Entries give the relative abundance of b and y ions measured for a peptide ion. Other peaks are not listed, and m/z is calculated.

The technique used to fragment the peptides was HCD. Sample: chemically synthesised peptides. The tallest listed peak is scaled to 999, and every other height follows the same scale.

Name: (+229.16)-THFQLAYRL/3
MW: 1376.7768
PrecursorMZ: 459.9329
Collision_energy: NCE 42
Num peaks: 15
132.102 10 y1
234.642 230 b2^2
288.203 80 y2
308.176 60 b3^2
331.218 889 b1
372.206 160 b4^2
428.748 20 b5^2
451.266 120 y3
468.277 999 b2
522.303 539 y4
615.345 120 b3
635.388 180 y5
743.404 20 b4
763.446 80 y6
910.515 20 y7

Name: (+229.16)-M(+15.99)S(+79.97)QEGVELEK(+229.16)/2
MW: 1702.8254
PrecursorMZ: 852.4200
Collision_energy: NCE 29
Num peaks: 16
376.276 999 y1
377.206 360 b1
505.318 390 y2
544.204 90 b2
618.402 609 y3
747.445 519 y4
801.305 210 b4
846.513 160 y5
858.327 60 b5
903.535 759 y6
957.395 90 b6
1032.578 250 y7
1086.438 60 b7
1160.636 380 y8
1327.634 60 y9
1328.564 110 b9

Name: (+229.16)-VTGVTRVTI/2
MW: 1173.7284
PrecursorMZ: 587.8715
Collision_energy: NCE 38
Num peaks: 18
132.102 90 y1
233.150 410 y2
329.239 679 b1
332.218 10 y3
344.721 20 y6^2
422.266 999 b6^2
430.286 160 b2
471.800 160 b7^2
487.308 250 b3
488.319 80 y4
522.324 350 b8^2
586.376 869 b4
589.367 70 y5
687.424 240 b5
688.435 90 y6
745.457 200 y7
843.525 20 b6
846.504 729 y8

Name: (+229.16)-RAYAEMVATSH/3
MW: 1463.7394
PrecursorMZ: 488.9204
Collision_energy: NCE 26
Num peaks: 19
156.077 999 y1
193.639 10 b1^2
243.109 220 y2
310.690 10 b3^2
344.156 60 y3
346.208 20 b4^2
410.729 130 b5^2
415.194 60 y4
476.250 180 b6^2
514.262 50 y5
525.784 340 b7^2
561.302 480 b8^2
611.826 450 b9^2
645.302 30 y6
655.342 450 b10^2
820.451 10 b5
951.492 20 b6
1050.560 20 b7
1121.598 20 b8

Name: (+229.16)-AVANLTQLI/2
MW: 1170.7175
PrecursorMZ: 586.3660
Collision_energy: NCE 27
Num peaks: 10
132.102 97 y1
245.186 585 y2
373.245 97 y3
471.313 97 b3
474.292 24 y4
585.356 682 b4
698.440 755 b5
799.488 560 b6
927.546 999 b7
1040.630 49 b8